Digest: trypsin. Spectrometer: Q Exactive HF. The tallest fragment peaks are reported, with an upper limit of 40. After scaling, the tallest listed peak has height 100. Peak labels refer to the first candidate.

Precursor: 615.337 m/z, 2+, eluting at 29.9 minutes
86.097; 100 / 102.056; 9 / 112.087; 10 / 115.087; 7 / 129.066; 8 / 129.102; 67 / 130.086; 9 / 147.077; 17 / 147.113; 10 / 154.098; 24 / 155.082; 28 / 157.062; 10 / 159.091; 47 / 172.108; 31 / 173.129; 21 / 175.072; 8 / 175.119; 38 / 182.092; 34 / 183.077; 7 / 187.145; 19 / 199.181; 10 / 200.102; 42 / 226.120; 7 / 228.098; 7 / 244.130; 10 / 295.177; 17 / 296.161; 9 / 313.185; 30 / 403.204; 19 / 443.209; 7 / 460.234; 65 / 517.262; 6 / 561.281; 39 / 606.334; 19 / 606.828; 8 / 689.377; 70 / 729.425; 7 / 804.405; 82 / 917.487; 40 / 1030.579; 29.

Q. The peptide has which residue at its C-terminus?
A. Arginine, written R.

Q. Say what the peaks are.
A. 175.119 (y1), 460.234 (y4), 561.281 (y5), 689.377 (y6), 804.405 (y7), 917.487 (y8), 1030.579 (y9), 200.102 (b2), 313.185 (b3), 443.209 (y4-NH3), 182.092 (b2-H2O), 183.077 (b2-NH3), 295.177 (b3-H2O), 296.161 (b3-NH3), 172.108 (a2), 606.334 (precursor-H2O(2+)), 606.828 (precursor-NH3(2+)), 244.130 (internal DK), 86.097 (immonium L/I), 112.087 (immonium R-NH3)

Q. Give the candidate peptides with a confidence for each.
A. QALIDKTPMGR
Match probability: 99%
Competing matches: none

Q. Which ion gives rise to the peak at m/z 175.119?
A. m/z 175.119, ion y1, the last residue (R), charge 1+.

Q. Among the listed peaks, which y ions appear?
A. y1, y4, y5, y6, y7, y8 and y9.

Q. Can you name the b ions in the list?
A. b2 and b3.

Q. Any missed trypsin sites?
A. 1 missed: after K6.